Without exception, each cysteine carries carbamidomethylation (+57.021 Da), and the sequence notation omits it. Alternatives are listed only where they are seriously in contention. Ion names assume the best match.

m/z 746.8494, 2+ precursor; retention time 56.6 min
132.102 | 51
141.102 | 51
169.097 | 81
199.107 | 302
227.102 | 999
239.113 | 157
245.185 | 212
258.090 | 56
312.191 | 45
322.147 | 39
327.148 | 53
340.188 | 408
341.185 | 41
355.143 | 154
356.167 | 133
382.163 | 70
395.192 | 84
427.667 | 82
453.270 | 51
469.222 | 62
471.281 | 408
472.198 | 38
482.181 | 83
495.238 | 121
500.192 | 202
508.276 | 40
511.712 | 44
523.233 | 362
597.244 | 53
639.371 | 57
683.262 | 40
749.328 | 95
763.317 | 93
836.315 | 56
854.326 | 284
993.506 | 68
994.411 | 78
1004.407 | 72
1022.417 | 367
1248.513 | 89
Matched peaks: {"y1+": 132.102, "y2+": 245.185, "y4+": 471.281, "y6+": 639.371, "y9+": 993.506, "b2+": 239.113, "b4+": 500.192, "b5+": 597.244, "b7+": 854.326, "b7++": 427.667, "b9+": 1022.417, "b9++": 511.712, "b11+": 1248.513, "y4-H2O+": 453.270, "b3-H2O+": 322.147, "b4-H2O+": 482.181, "b7-H2O+": 836.315, "b9-H2O+": 1004.407, "a4+": 472.198, "internal PA-CO": 141.102, "internal PA": 169.097, "internal PE-CO": 199.107, "internal PE": 227.102, "internal CP": 258.090, "internal PEL": 340.188, "internal CPP": 355.143, "internal PAPE": 395.192, "internal PAPEL": 508.276, "internal PPCPA": 523.233}
Call: THTCPPCPAPELL, probability 0.99
Formula: C64H101N17O20S2
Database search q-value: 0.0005
Observed mass: 1491.684 Da
Order not shown by the fragments: T1-H2, T3-C4, P6-C7, P8-A9, P10-E11

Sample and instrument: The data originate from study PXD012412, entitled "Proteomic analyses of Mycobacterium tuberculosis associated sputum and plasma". Species in the dataset: Mycobacterium tuberculosis and Homo sapiens. Proteins digested by filter-aided sample preparation (FASP) with trypsin; shotgun LC-MS/MS on an Ultimate 3000 nano-LC coupled to a Q Exactive mass spectrometer, data-dependent acquisition. Sample conditions: extract: FASP tryptic digest. The peptides result from digestion with trypsin. Instrument: Q Exactive; fragmentation: HCD.